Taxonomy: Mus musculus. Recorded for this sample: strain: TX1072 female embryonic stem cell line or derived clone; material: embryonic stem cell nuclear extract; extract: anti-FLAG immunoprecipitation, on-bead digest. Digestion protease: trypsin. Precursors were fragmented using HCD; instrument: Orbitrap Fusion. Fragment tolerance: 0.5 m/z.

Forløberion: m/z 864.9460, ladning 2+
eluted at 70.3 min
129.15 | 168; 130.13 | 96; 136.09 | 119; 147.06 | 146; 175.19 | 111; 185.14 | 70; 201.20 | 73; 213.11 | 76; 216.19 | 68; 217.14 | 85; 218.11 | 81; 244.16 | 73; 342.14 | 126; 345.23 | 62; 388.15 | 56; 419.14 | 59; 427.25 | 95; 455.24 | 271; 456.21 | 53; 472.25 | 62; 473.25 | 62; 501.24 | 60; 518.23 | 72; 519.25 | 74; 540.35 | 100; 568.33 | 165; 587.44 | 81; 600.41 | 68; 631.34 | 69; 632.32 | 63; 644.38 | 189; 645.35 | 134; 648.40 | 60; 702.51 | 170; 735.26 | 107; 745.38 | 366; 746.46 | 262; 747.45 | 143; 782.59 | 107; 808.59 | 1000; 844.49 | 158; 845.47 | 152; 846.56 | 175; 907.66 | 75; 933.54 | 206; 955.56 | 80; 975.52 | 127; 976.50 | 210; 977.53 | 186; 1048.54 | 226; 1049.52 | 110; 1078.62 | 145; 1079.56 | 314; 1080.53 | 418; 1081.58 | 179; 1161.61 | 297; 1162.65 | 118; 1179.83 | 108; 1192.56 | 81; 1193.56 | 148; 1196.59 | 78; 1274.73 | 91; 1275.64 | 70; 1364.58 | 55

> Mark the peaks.
147.06 is y1 +K, 933.54 is y8, 1048.54 is y9 +D, 1161.61 is y10 +I, 1274.73 is y11 +I, 702.51 is y12^2 +E, 808.59 is y14^2 +PD, 455.24 is b4, 568.33 is b5 +I, 129.15 is y1-18, 201.20 is y2-17, 427.25 is a4, 540.35 is a5, 456.21 is b4 M+1, 1049.52 is y9 M+1, 1162.65 is y10 M+1, 1275.64 is y11 M+1

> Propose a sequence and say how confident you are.
1. IPDEIIDMVREEAAK [near certain]

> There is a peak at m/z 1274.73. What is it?
Ion y11 is the peak at m/z 1274.73: the last 11 residues (IIDMVREEAAK), charge 1+.

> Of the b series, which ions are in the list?
b4 and b5.

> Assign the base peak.
The peak at m/z 808.59 belongs to y14^2, i.e. the last 14 residues (PDEIIDMVREEAAK), charge 2+.

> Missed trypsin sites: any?
Uncut after R10; total 1.